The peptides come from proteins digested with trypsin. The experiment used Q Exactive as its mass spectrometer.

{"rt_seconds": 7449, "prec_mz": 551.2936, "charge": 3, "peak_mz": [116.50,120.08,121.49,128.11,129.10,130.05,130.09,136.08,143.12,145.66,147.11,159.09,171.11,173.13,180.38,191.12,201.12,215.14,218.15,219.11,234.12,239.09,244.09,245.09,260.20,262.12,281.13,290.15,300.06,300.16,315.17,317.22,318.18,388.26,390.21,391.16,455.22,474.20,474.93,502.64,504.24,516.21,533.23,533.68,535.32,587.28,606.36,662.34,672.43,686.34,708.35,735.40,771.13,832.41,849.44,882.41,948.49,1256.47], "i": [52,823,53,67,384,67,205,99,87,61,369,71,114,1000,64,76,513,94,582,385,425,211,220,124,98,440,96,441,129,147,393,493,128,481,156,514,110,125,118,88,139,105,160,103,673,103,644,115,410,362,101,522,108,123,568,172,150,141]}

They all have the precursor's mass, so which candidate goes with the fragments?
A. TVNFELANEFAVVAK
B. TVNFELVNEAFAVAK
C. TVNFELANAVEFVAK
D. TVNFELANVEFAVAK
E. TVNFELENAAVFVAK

Choose B, TVNFELVNEAFAVAK.

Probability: 0.99
Matched peaks: 120.08 -> F immonium, 129.10 -> y1-H2O, 130.09 -> y1-NH3, 143.12 -> int AV-CO, 147.11 -> y1, 171.11 -> int AV, 173.13 -> a2, 191.12 -> int AF-CO, 201.12 -> b2, 218.15 -> y2, 219.11 -> int AF, 234.12 -> int NF-CO, 244.09 -> int NE, 262.12 -> int NF, 290.15 -> int AFA, 315.17 -> b3, 317.22 -> y3, 318.18 -> int FAV, 388.26 -> y4, 391.16 -> int NFE, 504.24 -> int NFEL, 535.32 -> y5, 606.36 -> y6, 686.34 -> b6-H2O, 735.40 -> y7, 832.41 -> y8-NH3, 849.44 -> y8